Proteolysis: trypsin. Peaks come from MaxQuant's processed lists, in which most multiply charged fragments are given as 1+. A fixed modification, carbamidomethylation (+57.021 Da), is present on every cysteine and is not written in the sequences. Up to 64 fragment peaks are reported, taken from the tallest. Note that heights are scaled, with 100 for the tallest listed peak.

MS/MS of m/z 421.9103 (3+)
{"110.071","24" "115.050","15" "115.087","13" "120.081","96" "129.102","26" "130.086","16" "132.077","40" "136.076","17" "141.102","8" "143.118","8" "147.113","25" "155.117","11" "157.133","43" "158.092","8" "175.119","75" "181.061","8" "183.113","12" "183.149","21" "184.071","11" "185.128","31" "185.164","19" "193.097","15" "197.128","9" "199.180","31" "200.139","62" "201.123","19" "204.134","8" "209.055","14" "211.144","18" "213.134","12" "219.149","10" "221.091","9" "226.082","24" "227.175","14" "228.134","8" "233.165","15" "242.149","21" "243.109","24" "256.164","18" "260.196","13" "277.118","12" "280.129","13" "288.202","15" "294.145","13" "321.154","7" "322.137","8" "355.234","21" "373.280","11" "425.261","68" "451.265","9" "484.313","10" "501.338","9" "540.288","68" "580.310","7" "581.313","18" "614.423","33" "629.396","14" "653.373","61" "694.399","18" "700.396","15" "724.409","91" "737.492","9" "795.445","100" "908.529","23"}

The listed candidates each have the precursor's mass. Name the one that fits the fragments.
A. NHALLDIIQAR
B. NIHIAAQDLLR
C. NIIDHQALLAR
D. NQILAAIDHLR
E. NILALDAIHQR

Answer: D

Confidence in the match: secure, 99%
Interpreted peaks: 110.071 -> immonium H; 158.092 -> y1-NH3; 175.119 -> y1; 213.134 -> y3++; 226.082 -> b2-NH3; 243.109 -> b2; 256.164 -> LAA internal; 288.202 -> y2; 355.234 -> QIL internal; 425.261 -> y3; 451.265 -> b4-H2O; 540.288 -> y4; 653.373 -> y5; 724.409 -> y6; 795.445 -> y7; 908.529 -> y8